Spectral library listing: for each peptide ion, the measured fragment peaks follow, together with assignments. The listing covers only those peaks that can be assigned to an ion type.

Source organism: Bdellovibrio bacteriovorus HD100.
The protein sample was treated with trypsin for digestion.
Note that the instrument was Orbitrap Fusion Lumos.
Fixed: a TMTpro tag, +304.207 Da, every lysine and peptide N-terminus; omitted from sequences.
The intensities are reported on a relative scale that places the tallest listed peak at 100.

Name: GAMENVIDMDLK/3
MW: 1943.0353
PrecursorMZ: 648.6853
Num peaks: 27
219.079 5 internal DM-CO
226.082 5 internal EN-H2O
229.117 2 internal ID
244.092 6 internal EN
247.074 5 internal DM
305.213 4 whole tag
360.158 2 internal IDM
362.102 6 internal DMD
362.234 3 b1
375.131 2 internal MEN
405.276 3 a2
433.272 26 b2
451.319 56 y1
536.319 3 a3
564.313 34 b3
564.401 29 y2
665.361 2 a4
679.429 27 y3
693.353 42 b4
779.401 5 a5
807.396 100 b5
810.470 9 y4
906.462 33 b6
925.495 25 y5
1019.548 3 b7
1038.574 7 y6
1134.566 5 b8
Chance of being right: 99%

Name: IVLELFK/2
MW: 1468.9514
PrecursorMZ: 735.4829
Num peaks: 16
305.214 50 whole tag
390.304 34 a1
418.298 98 b1
451.319 100 y1
517.367 73 b2
581.353 20 y2-NH3
598.386 49 y2
630.446 31 b3
694.447 14 y3-NH3
711.474 34 y3
759.492 72 b4
840.510 44 y4
872.572 50 b5
953.593 27 y5
1019.639 22 b6
1052.666 41 y6
Chance of being right: 99%